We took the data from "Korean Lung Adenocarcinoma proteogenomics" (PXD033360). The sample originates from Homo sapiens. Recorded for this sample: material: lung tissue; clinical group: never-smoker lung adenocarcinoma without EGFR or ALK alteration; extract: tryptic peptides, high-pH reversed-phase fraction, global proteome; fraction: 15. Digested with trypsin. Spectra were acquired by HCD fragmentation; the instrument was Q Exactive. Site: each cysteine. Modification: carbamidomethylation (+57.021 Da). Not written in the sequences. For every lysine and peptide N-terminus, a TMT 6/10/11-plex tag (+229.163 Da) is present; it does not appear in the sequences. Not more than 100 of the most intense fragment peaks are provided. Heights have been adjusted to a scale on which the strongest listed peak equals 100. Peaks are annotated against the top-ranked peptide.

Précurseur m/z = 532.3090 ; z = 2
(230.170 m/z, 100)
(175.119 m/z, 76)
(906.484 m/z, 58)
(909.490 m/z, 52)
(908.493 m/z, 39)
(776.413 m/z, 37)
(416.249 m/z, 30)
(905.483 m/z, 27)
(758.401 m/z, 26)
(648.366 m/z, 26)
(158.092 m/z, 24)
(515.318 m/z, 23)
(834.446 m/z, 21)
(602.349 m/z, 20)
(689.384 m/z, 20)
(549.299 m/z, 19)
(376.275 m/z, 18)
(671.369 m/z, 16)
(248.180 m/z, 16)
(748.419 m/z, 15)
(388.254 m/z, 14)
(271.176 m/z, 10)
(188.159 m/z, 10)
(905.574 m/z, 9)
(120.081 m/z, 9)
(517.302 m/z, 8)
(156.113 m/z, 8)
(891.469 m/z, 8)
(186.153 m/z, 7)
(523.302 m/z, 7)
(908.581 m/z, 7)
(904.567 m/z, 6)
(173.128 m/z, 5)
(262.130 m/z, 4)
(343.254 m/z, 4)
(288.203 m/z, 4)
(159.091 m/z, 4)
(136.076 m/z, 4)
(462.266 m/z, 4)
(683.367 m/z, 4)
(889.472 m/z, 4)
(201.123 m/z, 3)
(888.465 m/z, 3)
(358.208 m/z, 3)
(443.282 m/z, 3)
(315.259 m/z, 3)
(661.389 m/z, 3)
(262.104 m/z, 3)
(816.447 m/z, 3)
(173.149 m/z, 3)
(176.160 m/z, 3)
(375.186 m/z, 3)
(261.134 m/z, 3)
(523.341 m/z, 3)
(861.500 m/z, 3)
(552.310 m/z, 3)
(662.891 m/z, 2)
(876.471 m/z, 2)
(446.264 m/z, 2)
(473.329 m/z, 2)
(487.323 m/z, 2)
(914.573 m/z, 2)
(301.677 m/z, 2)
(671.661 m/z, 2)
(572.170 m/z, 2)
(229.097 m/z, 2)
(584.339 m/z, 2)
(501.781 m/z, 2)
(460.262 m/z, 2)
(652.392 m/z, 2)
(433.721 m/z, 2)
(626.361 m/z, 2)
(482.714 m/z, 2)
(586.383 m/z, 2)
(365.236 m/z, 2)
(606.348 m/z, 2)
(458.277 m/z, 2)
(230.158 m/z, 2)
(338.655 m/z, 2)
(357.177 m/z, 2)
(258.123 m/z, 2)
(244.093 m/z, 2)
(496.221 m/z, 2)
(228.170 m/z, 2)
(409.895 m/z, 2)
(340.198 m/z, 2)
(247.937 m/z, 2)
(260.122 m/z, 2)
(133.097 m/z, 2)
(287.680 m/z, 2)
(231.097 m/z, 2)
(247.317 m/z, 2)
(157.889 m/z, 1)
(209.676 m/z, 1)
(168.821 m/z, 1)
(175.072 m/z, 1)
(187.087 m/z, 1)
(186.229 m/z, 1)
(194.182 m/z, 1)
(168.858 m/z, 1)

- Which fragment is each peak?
  intact tag 230.170
y1 175.119
b5 776.413
b1 416.249
b5-H2O 758.401
y6 648.366
y1-NH3 158.092
b2 515.318
b3 602.349
b4 689.384
y5 549.299
b4-H2O 671.369
a5 748.419
a1 388.254
y2-NH3 271.176
parent-H2O^2+ 523.302
y2 288.203
immonium W 159.091
y4 462.266
y3-NH3 358.208
a4 661.389
SSS internal 262.104
SSSL internal 375.186
a2 487.323
b3-H2O 584.339
SSS-H2O internal 244.093

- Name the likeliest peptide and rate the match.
  WVSSSLR
Confidence: very high

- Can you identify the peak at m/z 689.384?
  Peak m/z 689.384 -> b4: the first 4 residues (WVSS), charge 1+.

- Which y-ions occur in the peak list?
  y1, y2, y4, y5 and y6.

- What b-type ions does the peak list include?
  b1, b2, b3, b4 and b5.

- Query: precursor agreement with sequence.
  Against the calculated m/z of 532.3085, the error is +0.9 ppm.